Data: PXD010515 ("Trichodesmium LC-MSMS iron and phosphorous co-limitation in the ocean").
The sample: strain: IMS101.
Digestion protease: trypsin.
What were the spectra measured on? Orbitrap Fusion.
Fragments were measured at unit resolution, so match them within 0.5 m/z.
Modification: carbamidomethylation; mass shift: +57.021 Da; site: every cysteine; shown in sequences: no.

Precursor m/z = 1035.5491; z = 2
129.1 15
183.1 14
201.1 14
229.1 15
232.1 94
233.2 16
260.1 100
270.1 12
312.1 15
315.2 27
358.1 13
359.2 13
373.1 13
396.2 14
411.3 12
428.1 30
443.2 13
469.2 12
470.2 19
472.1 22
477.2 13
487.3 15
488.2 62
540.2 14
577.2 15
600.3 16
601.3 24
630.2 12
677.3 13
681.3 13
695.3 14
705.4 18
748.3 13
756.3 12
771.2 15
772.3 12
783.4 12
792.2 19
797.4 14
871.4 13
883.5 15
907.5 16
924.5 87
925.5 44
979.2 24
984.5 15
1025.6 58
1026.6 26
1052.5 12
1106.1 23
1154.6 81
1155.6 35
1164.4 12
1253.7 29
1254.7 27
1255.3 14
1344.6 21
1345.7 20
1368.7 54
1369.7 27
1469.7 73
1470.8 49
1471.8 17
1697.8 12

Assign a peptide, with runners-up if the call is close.
1. CVLDITDVETPLNLQLAR [high, 99%]

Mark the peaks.
229.1: y2-NH3
232.1: a2
260.1: b2
359.2: y3
373.1: b3
469.2: y4-H2O
470.2: y4-NH3 or b4-H2O
487.3: y4
488.2: b4
600.3: y5
601.3: b5
792.2: y14^2
907.5: y8-NH3
924.5: y8
925.5: y8 13C
1025.6: y9
1154.6: y10
1155.6: y10 13C
1253.7: y11
1254.7: y11 13C
1368.7: y12
1369.7: y12 13C
1469.7: y13
1697.8: y15